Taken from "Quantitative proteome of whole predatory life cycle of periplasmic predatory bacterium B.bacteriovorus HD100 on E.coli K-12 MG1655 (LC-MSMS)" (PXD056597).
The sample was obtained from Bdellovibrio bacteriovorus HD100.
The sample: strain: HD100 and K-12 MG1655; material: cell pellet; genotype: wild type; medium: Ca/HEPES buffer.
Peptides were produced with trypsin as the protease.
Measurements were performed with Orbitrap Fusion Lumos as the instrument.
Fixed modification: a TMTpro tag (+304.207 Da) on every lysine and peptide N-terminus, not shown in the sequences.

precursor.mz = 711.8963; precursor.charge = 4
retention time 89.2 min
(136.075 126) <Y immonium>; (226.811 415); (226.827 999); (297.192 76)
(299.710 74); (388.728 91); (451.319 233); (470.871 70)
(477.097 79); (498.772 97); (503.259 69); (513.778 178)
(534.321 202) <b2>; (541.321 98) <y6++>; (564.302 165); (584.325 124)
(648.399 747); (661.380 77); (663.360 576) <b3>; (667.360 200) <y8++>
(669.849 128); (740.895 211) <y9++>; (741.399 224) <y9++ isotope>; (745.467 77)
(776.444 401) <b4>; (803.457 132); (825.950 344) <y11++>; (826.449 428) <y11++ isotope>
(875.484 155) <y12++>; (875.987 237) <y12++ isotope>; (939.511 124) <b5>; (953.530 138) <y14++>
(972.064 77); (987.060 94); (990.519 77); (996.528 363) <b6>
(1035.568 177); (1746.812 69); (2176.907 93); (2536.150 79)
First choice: TQEIYGVVGIFHDITEMKR
Estimated probability: 99%
Mods: only the fixed ones
Formula: C116[13C]14H208N28[15N]4O36S
Matched intensity: 46%
Bonds covered: 10 of 18
Protein: histidine kinase (phoR, Q6MP47)
Precursor neutral mass: 2843.556 Da